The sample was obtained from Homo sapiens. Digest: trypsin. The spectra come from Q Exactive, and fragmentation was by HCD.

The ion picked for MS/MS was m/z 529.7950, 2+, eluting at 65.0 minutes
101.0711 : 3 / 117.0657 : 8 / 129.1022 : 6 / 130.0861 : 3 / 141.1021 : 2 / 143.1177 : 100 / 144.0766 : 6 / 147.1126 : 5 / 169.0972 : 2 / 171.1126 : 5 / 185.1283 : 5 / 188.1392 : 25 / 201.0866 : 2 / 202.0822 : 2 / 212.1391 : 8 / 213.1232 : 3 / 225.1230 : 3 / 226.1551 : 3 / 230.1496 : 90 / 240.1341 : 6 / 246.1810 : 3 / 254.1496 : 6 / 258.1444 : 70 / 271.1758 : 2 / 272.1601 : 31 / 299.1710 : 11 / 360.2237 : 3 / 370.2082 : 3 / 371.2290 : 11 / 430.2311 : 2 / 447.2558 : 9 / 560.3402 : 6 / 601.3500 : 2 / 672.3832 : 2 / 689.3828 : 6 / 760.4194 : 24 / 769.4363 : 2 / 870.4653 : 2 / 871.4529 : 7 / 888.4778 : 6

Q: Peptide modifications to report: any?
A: Yes, record carbamidomethylation on the N-terminus.

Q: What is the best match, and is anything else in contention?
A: [+57.0215]-LQAEISNVK (high)

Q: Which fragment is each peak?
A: 101.0711 Imm-Q | 129.1022 y1-H2O | 130.0861 y1-NH3 | 143.1177 a1 | 147.1126 y1 | 171.1126 b1 | 201.0866 int(AE) | 202.0822 int(SN) | 246.1810 y2 | 271.1758 a2 | 272.1601 y5-NH3^2 | 299.1710 b2 | 360.2237 y3 | 370.2082 b3 | 430.2311 y4-NH3 | 447.2558 y4 | 560.3402 y5 | 689.3828 y6 | 760.4194 y7 | 870.4653 y8-H2O | 871.4529 y8-NH3 | 888.4778 y8

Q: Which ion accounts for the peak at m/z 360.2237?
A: The signal at m/z 360.2237 corresponds to y3, namely the last 3 residues (NVK), charge 1+.

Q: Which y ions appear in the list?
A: y1, y2, y3, y4, y5, y6, y7 and y8.